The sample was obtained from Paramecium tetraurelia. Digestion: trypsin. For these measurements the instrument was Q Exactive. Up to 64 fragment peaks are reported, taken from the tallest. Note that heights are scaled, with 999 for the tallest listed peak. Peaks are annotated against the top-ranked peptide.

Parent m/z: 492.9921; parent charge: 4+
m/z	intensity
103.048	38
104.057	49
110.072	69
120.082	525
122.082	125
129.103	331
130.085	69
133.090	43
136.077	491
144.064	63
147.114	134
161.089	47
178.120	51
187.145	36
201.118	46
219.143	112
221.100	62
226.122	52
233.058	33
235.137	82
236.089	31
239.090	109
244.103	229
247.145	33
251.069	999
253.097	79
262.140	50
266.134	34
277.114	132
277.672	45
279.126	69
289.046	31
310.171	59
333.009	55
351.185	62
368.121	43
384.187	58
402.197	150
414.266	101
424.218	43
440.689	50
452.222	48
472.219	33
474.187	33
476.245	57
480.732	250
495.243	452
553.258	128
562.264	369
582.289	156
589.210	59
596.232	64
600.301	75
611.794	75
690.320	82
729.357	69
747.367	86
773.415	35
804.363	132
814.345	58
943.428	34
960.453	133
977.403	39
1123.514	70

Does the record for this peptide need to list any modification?
Nope.

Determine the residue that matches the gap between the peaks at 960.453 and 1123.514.
The spacing of 163.061 matches tyrosine (Y), whose residue mass is 163.063.

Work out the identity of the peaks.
{"147.114": "y1", "310.171": "y2", "424.218": "y3", "553.258": "y4", "690.320": "y5", "804.363": "y6", "452.222": "y7++", "960.453": "y8", "480.732": "y8++", "1123.514": "y9", "562.264": "y9++", "611.794": "y10++", "402.197": "b4", "600.301": "b6", "747.367": "b7", "129.103": "y1-H2O", "130.085": "y1-NH3", "943.428": "y8-NH3", "472.219": "y8-NH3++", "226.122": "b2-H2O", "384.187": "b4-H2O", "582.289": "b6-H2O", "729.357": "b7-H2O", "247.145": "internal FV", "110.072": "immonium H", "120.082": "immonium F", "136.077": "immonium Y"}

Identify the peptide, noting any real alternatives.
DKGTPTFVYGVNHENYK, secure

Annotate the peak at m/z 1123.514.
The ion y9 gives the peak at m/z 1123.514; it corresponds to the last 9 residues (YGVNHENYK), charge 1+.

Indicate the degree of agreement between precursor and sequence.
Referenced to the computed m/z of 492.9917, the error is +0.8 ppm.

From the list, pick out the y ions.
y1, y2, y3, y4, y5, y6, y7, y8, y9 and y10.